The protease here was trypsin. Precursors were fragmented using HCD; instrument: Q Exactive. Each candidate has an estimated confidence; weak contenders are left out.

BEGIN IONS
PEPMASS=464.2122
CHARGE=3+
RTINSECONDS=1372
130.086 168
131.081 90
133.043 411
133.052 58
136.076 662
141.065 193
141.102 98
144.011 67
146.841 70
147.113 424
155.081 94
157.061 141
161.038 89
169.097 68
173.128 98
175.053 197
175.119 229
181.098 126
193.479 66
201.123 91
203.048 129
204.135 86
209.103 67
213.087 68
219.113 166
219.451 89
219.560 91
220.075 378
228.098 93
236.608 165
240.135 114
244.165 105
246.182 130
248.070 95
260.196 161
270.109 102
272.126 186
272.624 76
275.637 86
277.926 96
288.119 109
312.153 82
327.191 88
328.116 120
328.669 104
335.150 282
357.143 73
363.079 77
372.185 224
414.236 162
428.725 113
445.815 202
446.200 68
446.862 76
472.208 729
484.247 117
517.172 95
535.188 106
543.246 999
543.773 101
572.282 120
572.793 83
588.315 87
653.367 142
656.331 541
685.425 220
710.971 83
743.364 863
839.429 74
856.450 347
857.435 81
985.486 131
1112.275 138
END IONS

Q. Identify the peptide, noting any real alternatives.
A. C(+57.02)SGTELSLAHC(+57.02)R
How sure: confident, 99%
Alternatives: none found

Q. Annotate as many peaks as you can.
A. 543.246 is y4, 743.364 is y6, 472.208 is y3, 656.331 is y5, 133.043 is a1, 220.075 is a2, 856.450 is y7, 335.150 is y2, 175.119 is y1, 372.185 is y6++, 272.126 is y4++, 236.608 is y3++, 985.486 is y8, 572.282 is y10++, 484.247 is y8-H2O++, 428.725 is y7++, 288.119 is GTE internal, 535.188 is b5, 328.669 is y5++, 270.109 is GTE-H2O internal, 543.773 is y9++, 173.128 is LS-CO internal, 248.070 is b2, 517.172 is b5-H2O, 228.098 is y3-NH3++, 201.123 is LS internal, 209.103 is AH internal

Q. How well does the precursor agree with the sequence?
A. The error is +1.3 ppm relative to the theoretical m/z of 464.2116.

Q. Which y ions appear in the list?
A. y1, y2, y3, y4, y5, y6, y7, y8, y9 and y10.

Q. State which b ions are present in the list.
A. b2 and b5.